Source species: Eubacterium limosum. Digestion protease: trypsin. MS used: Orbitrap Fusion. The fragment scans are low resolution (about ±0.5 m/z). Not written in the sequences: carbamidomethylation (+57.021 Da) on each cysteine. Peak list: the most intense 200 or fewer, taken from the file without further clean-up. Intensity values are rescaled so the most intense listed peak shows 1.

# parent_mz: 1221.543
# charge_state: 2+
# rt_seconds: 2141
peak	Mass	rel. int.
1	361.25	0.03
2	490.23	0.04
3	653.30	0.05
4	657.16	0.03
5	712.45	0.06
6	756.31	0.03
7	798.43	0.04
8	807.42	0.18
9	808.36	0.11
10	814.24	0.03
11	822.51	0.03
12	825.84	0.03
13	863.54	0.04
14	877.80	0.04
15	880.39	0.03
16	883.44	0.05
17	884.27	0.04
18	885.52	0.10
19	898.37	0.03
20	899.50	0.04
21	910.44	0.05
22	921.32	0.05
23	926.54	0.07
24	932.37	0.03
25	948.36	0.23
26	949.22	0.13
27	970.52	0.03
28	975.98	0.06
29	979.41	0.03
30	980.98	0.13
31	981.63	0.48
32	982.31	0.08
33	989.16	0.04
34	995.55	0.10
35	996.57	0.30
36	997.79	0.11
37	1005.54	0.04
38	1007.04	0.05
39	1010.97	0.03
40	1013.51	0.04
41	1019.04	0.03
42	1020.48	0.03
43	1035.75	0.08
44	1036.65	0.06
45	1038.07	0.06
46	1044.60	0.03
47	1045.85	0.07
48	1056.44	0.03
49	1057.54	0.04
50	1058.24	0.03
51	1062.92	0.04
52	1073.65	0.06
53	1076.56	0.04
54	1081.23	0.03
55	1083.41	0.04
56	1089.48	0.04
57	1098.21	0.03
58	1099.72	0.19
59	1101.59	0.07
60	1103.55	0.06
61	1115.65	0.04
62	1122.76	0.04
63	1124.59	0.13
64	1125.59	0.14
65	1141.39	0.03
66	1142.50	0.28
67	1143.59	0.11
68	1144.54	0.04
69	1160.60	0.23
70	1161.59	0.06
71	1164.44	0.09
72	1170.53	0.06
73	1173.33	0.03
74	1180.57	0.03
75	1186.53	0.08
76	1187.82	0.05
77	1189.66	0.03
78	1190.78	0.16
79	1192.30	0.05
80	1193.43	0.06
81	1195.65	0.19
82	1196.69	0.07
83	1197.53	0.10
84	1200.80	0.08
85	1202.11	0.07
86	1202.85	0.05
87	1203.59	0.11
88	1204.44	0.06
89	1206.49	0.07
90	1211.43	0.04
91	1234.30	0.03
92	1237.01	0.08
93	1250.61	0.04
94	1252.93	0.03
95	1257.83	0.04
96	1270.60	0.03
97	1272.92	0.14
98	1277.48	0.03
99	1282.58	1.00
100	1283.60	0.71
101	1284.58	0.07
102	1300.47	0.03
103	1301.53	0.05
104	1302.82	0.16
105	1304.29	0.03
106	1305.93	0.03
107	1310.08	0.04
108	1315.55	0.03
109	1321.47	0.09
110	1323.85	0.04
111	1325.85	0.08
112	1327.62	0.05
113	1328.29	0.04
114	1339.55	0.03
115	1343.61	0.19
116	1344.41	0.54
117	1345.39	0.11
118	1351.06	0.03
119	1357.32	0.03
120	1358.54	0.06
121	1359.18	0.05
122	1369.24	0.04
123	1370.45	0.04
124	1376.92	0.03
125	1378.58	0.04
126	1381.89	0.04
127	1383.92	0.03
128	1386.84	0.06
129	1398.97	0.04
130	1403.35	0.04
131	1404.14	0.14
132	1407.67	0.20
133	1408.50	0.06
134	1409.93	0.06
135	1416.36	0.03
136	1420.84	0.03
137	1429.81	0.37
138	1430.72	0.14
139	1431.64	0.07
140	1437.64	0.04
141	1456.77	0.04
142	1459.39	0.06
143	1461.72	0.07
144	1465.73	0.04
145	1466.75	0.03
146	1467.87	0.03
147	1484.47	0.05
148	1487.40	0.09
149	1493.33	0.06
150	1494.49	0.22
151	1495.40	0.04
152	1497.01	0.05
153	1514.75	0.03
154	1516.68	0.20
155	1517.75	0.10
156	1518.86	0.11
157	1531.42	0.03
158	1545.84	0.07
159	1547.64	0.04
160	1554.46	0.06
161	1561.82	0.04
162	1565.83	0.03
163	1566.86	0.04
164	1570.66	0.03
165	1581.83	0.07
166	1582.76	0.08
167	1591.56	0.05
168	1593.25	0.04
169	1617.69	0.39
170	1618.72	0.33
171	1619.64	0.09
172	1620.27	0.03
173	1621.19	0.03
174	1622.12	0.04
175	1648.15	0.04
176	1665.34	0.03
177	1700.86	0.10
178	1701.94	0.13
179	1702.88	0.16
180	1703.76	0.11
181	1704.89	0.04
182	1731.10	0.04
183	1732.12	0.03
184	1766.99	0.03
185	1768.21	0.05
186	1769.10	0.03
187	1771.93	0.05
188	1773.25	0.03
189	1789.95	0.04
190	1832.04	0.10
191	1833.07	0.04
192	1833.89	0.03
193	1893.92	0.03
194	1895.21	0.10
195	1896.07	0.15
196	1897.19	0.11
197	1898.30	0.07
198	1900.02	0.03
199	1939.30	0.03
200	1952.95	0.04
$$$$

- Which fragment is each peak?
  1282.58 = y11; 1283.60 = y11 M+1; 1617.69 = y14; 1429.81 = y12; 1618.72 = y14 M+1; 996.57 = b9-NH3; 1142.50 = b10-H2O; 1160.60 = b10; 1516.68 = y13; 807.42 = b7-H2O; 1430.72 = y12 M+1; 980.98 = y17-H2O++; 1143.59 = b10-H2O M+1; 1832.04 = y16; 1517.75 = y13 M+1; 995.55 = b9-H2O; 1161.59 = b10 M+1; 653.30 = y5; 490.23 = y4; 1013.51 = b9; 1952.95 = b17; 1833.07 = y16 M+1; 898.37 = y7; 1056.44 = y9; 361.25 = y3; 880.39 = y7-H2O

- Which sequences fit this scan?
  DQYGFTITSFPESANMYEDVK
Assignment confidence: secure

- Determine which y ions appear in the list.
  y3, y4, y5, y7, y9, y11, y12, y13, y14 and y16.

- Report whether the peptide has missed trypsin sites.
  No.

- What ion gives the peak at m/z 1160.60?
  mz=1160.60; ion=b10; description=the first 10 residues (DQYGFTITSF), charge 1+